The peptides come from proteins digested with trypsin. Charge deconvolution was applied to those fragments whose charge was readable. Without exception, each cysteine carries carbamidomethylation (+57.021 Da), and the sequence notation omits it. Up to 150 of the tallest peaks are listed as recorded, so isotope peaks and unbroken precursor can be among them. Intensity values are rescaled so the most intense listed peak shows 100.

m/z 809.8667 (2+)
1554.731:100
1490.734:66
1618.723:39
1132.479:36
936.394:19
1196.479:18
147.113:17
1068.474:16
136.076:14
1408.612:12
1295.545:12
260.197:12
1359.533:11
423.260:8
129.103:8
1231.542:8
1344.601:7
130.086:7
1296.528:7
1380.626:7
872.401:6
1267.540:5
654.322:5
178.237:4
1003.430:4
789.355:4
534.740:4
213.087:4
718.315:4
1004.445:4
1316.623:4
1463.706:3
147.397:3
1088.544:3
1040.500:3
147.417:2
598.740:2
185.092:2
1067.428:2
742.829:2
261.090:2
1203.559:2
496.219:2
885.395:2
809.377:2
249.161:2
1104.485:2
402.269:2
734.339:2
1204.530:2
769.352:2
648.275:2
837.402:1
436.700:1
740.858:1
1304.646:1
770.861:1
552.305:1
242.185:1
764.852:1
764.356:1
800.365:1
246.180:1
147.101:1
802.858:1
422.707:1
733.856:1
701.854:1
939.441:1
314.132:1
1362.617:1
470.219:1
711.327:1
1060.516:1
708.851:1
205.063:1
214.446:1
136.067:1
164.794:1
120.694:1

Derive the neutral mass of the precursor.
Using (m/z − 1.00728) × 2, the mass is 1617.719 Da.

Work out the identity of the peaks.
  1618.723 prec
  1132.479 b10-CH4SO
  936.394 b8
  1196.479 b10
  147.113 y1
  136.076 immonium Y
  1295.545 b11-CH4SO
  260.197 y2
  1359.533 b11
  423.260 y3
  129.103 y1-H2O
  130.086 y1-NH3
  654.322 b6-CH4SO
  1003.430 b9-CH4SO
  789.355 b7
  718.315 b6
  598.740 b10++
  1067.428 b9
  552.305 y4
  242.185 y2-H2O
  205.063 b2

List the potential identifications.
GM(+15.99)LREDAM(+15.99)MEYLK - high, 98%

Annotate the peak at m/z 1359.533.
mz=1359.533; ion=b11; description=the first 11 residues (GMLREDAMMEY), charge 1+